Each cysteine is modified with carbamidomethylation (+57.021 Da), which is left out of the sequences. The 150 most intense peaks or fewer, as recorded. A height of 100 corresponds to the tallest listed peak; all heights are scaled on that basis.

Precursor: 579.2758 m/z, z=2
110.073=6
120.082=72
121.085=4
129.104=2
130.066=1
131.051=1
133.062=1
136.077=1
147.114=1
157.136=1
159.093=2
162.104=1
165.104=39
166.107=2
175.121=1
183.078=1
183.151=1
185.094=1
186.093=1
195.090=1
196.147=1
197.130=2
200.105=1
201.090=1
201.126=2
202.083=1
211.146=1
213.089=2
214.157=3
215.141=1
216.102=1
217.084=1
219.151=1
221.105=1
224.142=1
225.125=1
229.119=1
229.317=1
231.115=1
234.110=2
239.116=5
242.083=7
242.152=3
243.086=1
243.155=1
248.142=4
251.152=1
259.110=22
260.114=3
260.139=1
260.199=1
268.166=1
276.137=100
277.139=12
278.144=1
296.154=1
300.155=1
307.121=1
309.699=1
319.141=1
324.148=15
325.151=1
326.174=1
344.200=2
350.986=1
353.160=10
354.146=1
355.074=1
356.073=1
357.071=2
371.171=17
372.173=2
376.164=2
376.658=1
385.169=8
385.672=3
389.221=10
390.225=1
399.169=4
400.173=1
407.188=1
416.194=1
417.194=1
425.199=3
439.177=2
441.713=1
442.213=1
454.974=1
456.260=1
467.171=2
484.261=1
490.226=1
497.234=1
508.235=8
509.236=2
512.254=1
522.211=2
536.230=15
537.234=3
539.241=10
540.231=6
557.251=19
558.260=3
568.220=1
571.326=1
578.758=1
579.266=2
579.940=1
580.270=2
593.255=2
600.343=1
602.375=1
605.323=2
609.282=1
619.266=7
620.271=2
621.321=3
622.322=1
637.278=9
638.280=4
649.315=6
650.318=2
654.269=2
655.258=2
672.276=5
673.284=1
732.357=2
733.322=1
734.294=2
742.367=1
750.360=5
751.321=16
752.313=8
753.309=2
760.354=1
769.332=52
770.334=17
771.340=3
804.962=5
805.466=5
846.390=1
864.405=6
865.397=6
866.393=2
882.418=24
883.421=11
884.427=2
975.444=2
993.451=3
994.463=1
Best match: FQLPDWHTN
Posterior probability: 0.99
Mods: none
Molecular formula: C54H72N14O15
Error: +5.9 ppm
Explained intensity: 76%
Source protein: Tektin-2 (TEKT2, Q9UIF3)
Residues whose order the peaks leave open: F1-Q2
Ions assigned: 110.07 (Imm-H), 120.08 (Imm-F), 121.09 (Imm-F iso1), 133.06 (y1), 159.09 (Imm-W), 183.15 (internal-LP-CO), 185.09 (internal-PD-CO), 211.15 (internal-LP), 213.09 (internal-PD), 214.16 (internal-QL-CO), 216.10 (y2-H2O), 217.08 (y2-NH3), 221.11 (internal-HT-H2O), 234.11 (y2), 239.12 (internal-HT), 242.15 (internal-QL), 243.16 (internal-QL iso1), 248.14 (a2), 259.11 (b2-NH3), 260.11 (b2-NH3 iso1), 276.14 (b2), 277.14 (b2 iso1), 278.14 (b2 iso2), 296.15 (internal-WH-CO), 324.15 (internal-WH), 325.15 (internal-WH iso1), 326.17 (internal-LPD), 353.16 (y3-H2O), 354.15 (y3-NH3), 371.17 (y3), 372.17 (y3 iso1), 376.16 (y6-H2O++), 376.66 (y6-NH3++), 385.17 (y6++), 385.67 (y6++ iso1), 389.22 (b3), 390.23 (b3 iso1), 399.17 (internal-PDW), 400.17 (internal-PDW iso1), 407.19 (internal-WHT-H2O), 425.20 (internal-WHT), 439.18 (internal-DWH), 441.71 (y7++), 442.21 (y7++ iso1), 497.23 (y8-NH3++), 512.25 (internal-LPDW), 536.23 (internal-PDWH), 537.23 (internal-PDWH iso1), 539.24 (y4-H2O), 557.25 (y4), 558.26 (y4 iso1), 637.28 (internal-PDWHT), 638.28 (internal-PDWHT iso1), 654.27 (y5-H2O), 655.26 (y5-NH3), 672.28 (y5), 673.28 (y5 iso1), 751.32 (y6-H2O), 769.33 (y6), 770.33 (y6 iso1), 771.34 (y6 iso2), 864.41 (y7-H2O), 865.40 (y7-NH3), 866.39 (y7-NH3 iso1), 882.42 (y7), 883.42 (y7 iso1), 884.43 (y7 iso2), 993.45 (y8-NH3), 994.46 (y8-NH3 iso1)

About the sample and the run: This one is from Homo sapiens. Peptide fragmentation: HCD.